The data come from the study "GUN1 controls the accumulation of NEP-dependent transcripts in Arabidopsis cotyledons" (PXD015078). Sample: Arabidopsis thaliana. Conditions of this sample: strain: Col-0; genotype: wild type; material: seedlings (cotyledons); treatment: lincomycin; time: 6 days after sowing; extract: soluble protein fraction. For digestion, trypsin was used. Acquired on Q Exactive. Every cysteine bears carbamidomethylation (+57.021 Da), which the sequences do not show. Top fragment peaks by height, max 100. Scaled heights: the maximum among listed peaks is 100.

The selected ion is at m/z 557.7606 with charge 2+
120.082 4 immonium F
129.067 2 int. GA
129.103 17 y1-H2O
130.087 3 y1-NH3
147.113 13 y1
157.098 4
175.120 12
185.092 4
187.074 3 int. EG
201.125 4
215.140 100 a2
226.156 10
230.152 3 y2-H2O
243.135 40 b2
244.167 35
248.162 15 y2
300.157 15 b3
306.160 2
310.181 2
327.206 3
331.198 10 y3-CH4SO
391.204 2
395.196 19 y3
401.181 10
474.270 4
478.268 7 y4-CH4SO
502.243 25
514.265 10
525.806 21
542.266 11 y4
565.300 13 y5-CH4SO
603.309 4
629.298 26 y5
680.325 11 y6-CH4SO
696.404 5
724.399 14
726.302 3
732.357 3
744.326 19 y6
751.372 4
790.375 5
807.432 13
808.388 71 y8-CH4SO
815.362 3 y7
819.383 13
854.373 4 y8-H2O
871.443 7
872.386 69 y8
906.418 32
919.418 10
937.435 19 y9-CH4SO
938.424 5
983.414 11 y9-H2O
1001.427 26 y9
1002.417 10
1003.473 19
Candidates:
* IEGADSFM(ox)TK: 99%
Elemental formula: C47H75N11O18S
Calculated mass: 1113.5012 Da
Mass error: +4.9 ppm
Share of listed intensity explained: 64%
Cleavages seen: 9 of 9
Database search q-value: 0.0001
Residues the ladder does not order: none